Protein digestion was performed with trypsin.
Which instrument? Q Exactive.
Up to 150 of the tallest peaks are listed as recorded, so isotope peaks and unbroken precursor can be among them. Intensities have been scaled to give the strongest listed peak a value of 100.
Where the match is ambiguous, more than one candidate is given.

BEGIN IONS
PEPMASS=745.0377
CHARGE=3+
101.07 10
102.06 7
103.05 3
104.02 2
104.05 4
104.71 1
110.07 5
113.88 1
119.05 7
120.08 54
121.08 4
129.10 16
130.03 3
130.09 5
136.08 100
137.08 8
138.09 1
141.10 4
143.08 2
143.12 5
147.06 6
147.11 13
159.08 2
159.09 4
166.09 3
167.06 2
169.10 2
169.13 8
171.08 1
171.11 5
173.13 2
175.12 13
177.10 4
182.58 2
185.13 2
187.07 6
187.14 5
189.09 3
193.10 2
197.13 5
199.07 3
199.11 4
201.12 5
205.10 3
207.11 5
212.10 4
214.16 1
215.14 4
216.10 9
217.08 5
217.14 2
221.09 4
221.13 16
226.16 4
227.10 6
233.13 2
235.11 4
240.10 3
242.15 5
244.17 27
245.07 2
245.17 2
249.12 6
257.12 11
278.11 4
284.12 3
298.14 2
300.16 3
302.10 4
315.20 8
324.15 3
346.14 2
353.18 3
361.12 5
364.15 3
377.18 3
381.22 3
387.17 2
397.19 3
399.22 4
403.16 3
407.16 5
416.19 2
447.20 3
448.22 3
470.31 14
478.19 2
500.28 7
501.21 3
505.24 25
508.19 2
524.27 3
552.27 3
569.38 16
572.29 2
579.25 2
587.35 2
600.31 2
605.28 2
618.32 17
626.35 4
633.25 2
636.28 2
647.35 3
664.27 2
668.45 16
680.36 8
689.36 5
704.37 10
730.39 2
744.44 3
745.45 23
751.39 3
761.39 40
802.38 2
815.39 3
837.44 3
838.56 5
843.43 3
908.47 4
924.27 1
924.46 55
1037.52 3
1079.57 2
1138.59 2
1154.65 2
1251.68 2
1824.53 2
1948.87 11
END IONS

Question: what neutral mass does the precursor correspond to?
It comes to 2232.091 Da, via (m/z − 1.00728) × 3.

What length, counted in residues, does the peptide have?
Peptide length = 21 residues.

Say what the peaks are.
y1 +K = 147.11 | y2 +P = 244.17 | y3 +A = 315.20 | y5 +GQ = 500.28 | y6 +F = 647.35 | y7 +G = 704.37 | y8 +G = 761.39 | y9 +Y = 924.46 | y11 +TI = 1138.59 | b2 +TF = 249.12 | b3 +Q = 377.18 | b4 +Q = 505.24 | b5 +L = 618.32 | b6 +A = 689.36 | y1-H2O = 129.10 | y1-NH3 = 130.09 | y2-H2O = 226.16 | b5-H2O = 600.31 | a2 = 221.13 | int(AP-CO) = 141.10 | int(AS) = 159.08 | int(AP) = 169.10 | int(GF-CO) = 177.10 | int(LA) = 185.13 | int(TI-CO) = 187.14 | int(DT-CO) = 189.09 | int(YG-CO) = 193.10 | int(TI-H2O) = 197.13 | int(DT-H2O) = 199.07 | int(GF) = 205.10 | int(TI) = 215.14 | int(ASG) = 216.10 | int(DT) = 217.08 | int(YG) = 221.09 | int(QL) = 242.15 | int(QQ) = 257.12 | int(YGG) = 278.11 | int(FDT-H2O) = 346.14 | int(FDT) = 364.15 | int(SGFD) = 407.16 | imm. Q = 101.07 | imm. F = 120.08 | imm. Y = 136.08 | imm. F M+1 = 121.08 | imm. Y M+1 = 137.08 | y2 M+1 = 245.17

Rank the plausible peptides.
TFQQLASGFDTIYGGFGQAPK (near certain, 99%)

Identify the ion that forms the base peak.
The identity of the m/z 136.08 peak is imm. Y: the immonium ion of tyrosine.